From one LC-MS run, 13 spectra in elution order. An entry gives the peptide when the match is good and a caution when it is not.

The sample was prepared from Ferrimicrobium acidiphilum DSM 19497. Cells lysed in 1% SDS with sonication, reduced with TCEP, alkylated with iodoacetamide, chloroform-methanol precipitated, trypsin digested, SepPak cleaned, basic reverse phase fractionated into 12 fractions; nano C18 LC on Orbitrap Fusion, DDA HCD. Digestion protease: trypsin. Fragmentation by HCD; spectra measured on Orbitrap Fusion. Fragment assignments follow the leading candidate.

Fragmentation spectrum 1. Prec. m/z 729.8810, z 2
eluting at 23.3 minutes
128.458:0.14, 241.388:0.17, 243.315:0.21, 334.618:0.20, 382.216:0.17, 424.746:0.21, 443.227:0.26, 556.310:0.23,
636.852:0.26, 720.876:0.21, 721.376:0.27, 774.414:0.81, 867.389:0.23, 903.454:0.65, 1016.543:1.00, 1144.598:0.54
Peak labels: 774.414 -> y8+, 903.454 -> y9+, 1016.543 -> y10+, 1144.598 -> y11+, 636.852 -> y12++, 443.227 -> b4+, 556.310 -> b5+, 720.876 -> precursor-H2O++, 721.376 -> precursor-NH3++
Best match: ADKQLEGDVATGVR
P(correct): 0.90
Lower-ranked matches: -
Share of listed intensity explained: 76%
Neutral mass: 1457.747 Da

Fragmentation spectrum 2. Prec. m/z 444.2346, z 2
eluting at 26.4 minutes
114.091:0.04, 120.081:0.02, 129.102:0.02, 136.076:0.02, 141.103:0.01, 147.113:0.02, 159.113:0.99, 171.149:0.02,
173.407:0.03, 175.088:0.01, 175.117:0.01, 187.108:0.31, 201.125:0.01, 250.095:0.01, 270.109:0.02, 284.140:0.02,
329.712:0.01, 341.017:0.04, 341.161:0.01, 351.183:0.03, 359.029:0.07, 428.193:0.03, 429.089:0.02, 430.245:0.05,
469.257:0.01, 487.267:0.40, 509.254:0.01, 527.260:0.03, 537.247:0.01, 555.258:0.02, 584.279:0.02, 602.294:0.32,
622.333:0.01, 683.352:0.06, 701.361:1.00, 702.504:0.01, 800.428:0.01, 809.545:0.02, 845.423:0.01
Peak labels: 147.113 -> y1+, 430.245 -> y3+, 487.267 -> y4+, 602.294 -> y5+, 701.361 -> y6+, 351.183 -> y6++, 800.428 -> y7+, 187.108 -> b2+, 129.102 -> y1-H2O+, 469.257 -> y4-H2O+, 584.279 -> y5-H2O+, 683.352 -> y6-H2O+, 159.113 -> a2+, 270.109 -> int. DGP, 284.140 -> int. PW, 341.161 -> int. GPW
Best match: SVVDGPWK
P(correct): 0.99
Lower-ranked matches: -
Share of listed intensity explained: 87%
Neutral mass: 886.455 Da

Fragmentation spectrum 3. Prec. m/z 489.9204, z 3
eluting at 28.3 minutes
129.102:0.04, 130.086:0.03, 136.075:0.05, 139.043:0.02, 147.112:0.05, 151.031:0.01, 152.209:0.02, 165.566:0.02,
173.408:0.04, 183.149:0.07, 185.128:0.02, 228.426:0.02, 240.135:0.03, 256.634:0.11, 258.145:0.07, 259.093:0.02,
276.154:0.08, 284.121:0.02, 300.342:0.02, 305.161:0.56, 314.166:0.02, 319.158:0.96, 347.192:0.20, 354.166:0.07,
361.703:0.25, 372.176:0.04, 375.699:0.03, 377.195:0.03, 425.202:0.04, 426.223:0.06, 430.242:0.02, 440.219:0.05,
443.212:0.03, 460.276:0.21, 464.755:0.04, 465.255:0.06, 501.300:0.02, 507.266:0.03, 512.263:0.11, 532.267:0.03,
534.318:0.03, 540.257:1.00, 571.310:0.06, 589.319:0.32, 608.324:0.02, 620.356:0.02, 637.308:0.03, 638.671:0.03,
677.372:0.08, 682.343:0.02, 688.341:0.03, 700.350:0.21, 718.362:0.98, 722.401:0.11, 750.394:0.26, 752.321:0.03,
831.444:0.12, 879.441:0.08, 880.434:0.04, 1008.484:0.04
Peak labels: 147.112 -> y1+, 276.154 -> y2+, 347.192 -> y3+, 460.276 -> y4+, 589.319 -> y5+, 718.362 -> y6+, 831.444 -> y7+, 464.755 -> y8++, 377.195 -> b3+, 540.257 -> b4+, 637.308 -> b5+, 319.158 -> b5++, 750.394 -> b6+, 375.699 -> b6++, 879.441 -> b7+, 440.219 -> b7++, 1008.484 -> b8+, 129.102 -> y1-H2O+, 130.086 -> y1-NH3+, 258.145 -> y2-H2O+, 571.310 -> y5-H2O+, 700.350 -> y6-H2O+, 512.263 -> a4+, 722.401 -> a6+, 185.128 -> int. LA, 259.093 -> int. EQ(deam), 354.166 -> int. IEQ(deam)-H2O, 372.176 -> int. IEQ(deam), 443.212 -> int. EQ(deam)LA, 136.075 -> Y immonium
Best match: YRGYPIEQ(deam)LAEK
P(correct): 0.99
Lower-ranked matches: -
Share of listed intensity explained: 75%
Neutral mass: 1466.739 Da

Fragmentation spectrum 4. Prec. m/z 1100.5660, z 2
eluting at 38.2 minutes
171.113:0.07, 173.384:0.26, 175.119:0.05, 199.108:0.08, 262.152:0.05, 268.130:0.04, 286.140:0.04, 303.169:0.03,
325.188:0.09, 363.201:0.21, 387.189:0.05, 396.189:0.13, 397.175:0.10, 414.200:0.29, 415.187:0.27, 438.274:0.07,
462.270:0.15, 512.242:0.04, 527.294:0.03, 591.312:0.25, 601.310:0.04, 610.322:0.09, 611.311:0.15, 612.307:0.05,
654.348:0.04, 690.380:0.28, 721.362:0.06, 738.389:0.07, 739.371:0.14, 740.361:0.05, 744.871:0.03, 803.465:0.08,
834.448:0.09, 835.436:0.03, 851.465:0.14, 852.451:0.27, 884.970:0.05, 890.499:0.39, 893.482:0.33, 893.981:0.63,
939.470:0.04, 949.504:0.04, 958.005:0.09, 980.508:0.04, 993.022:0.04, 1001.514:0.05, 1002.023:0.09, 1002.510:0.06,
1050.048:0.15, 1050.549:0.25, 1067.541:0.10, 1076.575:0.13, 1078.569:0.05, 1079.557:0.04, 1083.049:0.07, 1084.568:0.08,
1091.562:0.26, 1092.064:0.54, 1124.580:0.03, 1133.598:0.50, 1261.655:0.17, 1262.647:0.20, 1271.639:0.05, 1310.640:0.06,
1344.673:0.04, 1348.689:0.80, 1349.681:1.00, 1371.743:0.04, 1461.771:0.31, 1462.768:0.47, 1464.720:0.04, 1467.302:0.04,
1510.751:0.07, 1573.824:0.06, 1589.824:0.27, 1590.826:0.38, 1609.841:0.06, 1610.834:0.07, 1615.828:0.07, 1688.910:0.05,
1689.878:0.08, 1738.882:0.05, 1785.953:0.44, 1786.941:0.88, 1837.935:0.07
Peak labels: 175.119 -> y1+, 262.152 -> y2+, 363.201 -> y3+, 462.270 -> y4+, 591.312 -> y5+, 690.380 -> y6+, 803.465 -> y7+, 890.499 -> y8+, 1076.575 -> y9+, 1133.598 -> y10+, 1261.655 -> y11+, 1348.689 -> y12+, 1461.771 -> y13+, 1590.826 -> y14+, 1689.878 -> y15+, 1786.941 -> y16+, 893.981 -> y16++, 958.005 -> y17++, 1001.514 -> y18++, 1050.048 -> y19++, 199.108 -> b2+, 286.140 -> b3+, 414.200 -> b4+, 610.322 -> b6+, 739.371 -> b7+, 852.451 -> b8+, 939.470 -> b9+, 1067.541 -> b10+, 1310.640 -> b12+, 1510.751 -> b14+, 1609.841 -> b15+, 1738.882 -> b16+, 1837.935 -> b17+, 884.970 -> y16-H2O++, 268.130 -> b3-H2O+, 396.189 -> b4-H2O+, 397.175 -> b4-NH3+, 721.362 -> b7-H2O+, 834.448 -> b8-H2O+, 171.113 -> a2+, 1091.562 -> precursor-H2O++, 1092.064 -> precursor-NH3++, 325.188 -> int. QPV, 654.348 -> int. PVQ(deam)ISQ, 1002.023 -> y18++ isotope, 1050.549 -> y19++ isotope, 1349.681 -> y12+ isotope, 1462.768 -> y13+ isotope, 1610.834 -> b15+ isotope
Best match: TPSQPVQ(deam)ISQGWSIVEVTSR
P(correct): 0.90
Lower-ranked matches: -
Share of listed intensity explained: 75%
Neutral mass: 2199.117 Da

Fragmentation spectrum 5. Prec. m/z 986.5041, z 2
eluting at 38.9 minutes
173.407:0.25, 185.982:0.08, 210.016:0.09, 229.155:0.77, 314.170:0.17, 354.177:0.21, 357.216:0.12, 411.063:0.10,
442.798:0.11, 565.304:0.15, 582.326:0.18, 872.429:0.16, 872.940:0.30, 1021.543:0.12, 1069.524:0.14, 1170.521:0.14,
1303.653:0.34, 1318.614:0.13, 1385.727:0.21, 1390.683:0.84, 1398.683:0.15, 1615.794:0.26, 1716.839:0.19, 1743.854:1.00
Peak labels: 229.155 -> y2+, 357.216 -> y3+, 582.326 -> y5+, 1069.524 -> y9+, 1398.683 -> y12+, 314.170 -> b3+, 1303.653 -> b11+, 1390.683 -> b12+, 1615.794 -> b14+, 1743.854 -> b15+, 872.429 -> b15++, 354.177 -> int. PQQ
Best match: LEALFSELRDESPQQPL
P(correct): 0.90
Lower-ranked matches: -
Share of listed intensity explained: 70%
Neutral mass: 1970.994 Da

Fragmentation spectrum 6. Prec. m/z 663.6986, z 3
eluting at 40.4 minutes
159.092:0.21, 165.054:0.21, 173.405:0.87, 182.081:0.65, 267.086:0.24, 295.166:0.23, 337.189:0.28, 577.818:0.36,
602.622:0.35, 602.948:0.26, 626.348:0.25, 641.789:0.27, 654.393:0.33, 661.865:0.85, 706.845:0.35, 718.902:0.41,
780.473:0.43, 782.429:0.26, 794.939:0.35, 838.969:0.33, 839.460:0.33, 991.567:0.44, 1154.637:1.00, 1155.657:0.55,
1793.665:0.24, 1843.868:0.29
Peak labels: 182.081 -> y1+, 295.166 -> y2+, 780.473 -> b8+, 991.567 -> b10+, 1154.637 -> b11+, 577.818 -> b11++, 626.348 -> b12++, 661.865 -> b13++, 838.969 -> b17-H2O++, 839.460 -> b17-NH3++
Best match: LIARPAGTPNYPALSTAIY
P(correct): 0.90
Lower-ranked matches: -
Share of listed intensity explained: 47%
Neutral mass: 1988.074 Da

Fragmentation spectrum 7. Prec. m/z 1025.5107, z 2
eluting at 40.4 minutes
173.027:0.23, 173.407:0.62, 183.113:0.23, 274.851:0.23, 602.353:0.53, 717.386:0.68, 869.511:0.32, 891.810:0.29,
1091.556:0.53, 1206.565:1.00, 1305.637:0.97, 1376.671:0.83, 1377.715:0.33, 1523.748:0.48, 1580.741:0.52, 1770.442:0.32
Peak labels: 602.353 -> y6+, 717.386 -> y7+, 1091.556 -> y10+, 1206.565 -> y11+, 1305.637 -> y12+, 1376.671 -> y13+, 1523.748 -> y14+, 1580.741 -> y15+
Best match: GLVAEGFAVDTC(cam)LN(deam)GLDGIK
P(correct): 0.90
Lower-ranked matches: -
Share of listed intensity explained: 68%
Neutral mass: 2049.007 Da

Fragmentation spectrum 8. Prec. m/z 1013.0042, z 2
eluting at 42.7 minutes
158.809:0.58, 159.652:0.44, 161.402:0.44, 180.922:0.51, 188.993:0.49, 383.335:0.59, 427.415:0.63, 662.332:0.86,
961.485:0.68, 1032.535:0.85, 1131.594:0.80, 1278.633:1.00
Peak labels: 662.332 -> y6+, 961.485 -> y9+, 1032.535 -> y10+, 1131.594 -> y11+, 1278.633 -> y12+
Best match: SVGSSESLFVADAIAQ(deam)EVSK
P(correct): 0.85
Lower-ranked matches: -
Share of listed intensity explained: 53%
Neutral mass: 2023.994 Da

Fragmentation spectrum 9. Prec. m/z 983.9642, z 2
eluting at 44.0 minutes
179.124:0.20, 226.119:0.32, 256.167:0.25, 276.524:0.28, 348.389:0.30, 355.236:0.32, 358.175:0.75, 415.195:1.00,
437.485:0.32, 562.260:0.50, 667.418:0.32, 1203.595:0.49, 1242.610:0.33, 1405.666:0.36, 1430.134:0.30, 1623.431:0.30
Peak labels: 358.175 -> y3+, 415.195 -> y4+, 562.260 -> y5+, 256.167 -> b3+, 355.236 -> b4+, 667.418 -> b7+, 1203.595 -> b11+, 1405.666 -> b13+, 226.119 -> int. PQ
Best match: AALVLAQYEEDMAFGPQN
P(correct): 0.90
Lower-ranked matches: -
Share of listed intensity explained: 68%
Neutral mass: 1965.914 Da

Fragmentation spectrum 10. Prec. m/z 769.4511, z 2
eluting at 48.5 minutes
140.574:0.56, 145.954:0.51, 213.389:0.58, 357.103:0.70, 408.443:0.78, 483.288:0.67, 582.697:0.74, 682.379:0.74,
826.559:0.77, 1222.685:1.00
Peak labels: 483.288 -> b5+, 682.379 -> b8+, 1222.685 -> b14+
Best match: ALQGIGAAIASPTALAL
P(correct): 0.55
Lower-ranked matches: -
Neutral mass: 1536.888 Da

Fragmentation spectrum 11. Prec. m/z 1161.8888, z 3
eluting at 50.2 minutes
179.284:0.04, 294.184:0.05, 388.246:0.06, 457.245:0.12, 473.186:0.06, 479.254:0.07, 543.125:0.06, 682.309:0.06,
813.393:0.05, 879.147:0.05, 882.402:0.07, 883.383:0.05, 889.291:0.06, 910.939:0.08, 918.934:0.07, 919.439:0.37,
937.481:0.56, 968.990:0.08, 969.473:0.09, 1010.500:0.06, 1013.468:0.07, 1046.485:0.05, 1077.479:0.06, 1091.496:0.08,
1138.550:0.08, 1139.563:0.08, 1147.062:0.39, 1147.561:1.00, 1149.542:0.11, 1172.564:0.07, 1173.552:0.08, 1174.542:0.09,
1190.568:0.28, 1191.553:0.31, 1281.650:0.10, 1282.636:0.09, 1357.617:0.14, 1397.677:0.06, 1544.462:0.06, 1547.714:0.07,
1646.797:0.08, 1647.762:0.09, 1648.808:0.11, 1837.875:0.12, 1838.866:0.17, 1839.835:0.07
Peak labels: 479.254 -> y4+, 937.481 -> y8+, 1281.650 -> y12+, 1837.875 -> y17+, 919.439 -> y17++, 1147.561 -> y21++, 473.186 -> b4+, 813.393 -> b7+, 1091.496 -> b9+, 1190.568 -> b10+, 1547.714 -> b13+, 1646.797 -> b14+, 910.939 -> y17-NH3++, 1138.550 -> y21-H2O++, 682.309 -> b6-H2O+, 1172.564 -> b10-H2O+, 1173.552 -> b10-NH3+, 294.184 -> int. VPP, 457.245 -> int. VPPY, 1838.866 -> y17+ isotope
Best match: EN(deam)DLLNLYDVPPYVPNTQ(deam)DSGSIPFVDFANK
P(correct): 0.50
Lower-ranked matches: EN(deam)DLLNLYDVPPYVPN(deam)TQDSGSIPFVDFANK - 0.35
The doubt is over which residue is modified.
Neutral mass: 3482.645 Da

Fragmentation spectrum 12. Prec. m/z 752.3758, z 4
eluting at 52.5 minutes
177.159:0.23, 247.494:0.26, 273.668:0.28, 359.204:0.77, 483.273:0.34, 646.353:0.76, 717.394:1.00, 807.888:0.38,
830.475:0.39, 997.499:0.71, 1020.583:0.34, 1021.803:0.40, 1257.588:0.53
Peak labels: 359.204 -> y3+, 646.353 -> y6+, 717.394 -> y7+, 830.475 -> y8+, 997.499 -> b12+, 1257.588 -> b14+
Best match: AGASPVGAESGLMEVQELATNYLATSVPSR picked at isotope +1
P(correct): 0.40
Lower-ranked matches: AGASPVGAESGLMEVQELATN(deam)YLATSVPSR - 0.15
The 1 Da shift has two readings: isotope or deamidation.
Neutral mass: 3005.474 Da (M+1 peak)

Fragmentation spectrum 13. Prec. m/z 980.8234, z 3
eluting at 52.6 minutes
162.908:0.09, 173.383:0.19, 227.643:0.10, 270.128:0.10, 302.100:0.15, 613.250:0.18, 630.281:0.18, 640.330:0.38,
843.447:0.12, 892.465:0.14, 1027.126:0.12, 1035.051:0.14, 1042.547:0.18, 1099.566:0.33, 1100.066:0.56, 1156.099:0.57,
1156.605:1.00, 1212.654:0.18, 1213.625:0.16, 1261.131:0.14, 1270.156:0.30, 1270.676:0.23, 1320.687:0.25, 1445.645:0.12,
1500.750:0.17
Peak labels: 640.330 -> y6+, 1500.750 -> y14+, 892.465 -> y17++, 1099.566 -> y21++, 1156.099 -> y22++, 1212.654 -> y23++, 302.100 -> b3+, 630.281 -> b6+, 1261.131 -> y24-NH3++, 613.250 -> b6-NH3+, 1100.066 -> y21++ isotope, 1156.605 -> y22++ isotope
Best match: DDATNIIDAEVAVITSIGHDHLPQLGPE
P(correct): 0.90
Lower-ranked matches: -
Share of listed intensity explained: 65%
Neutral mass: 2939.448 Da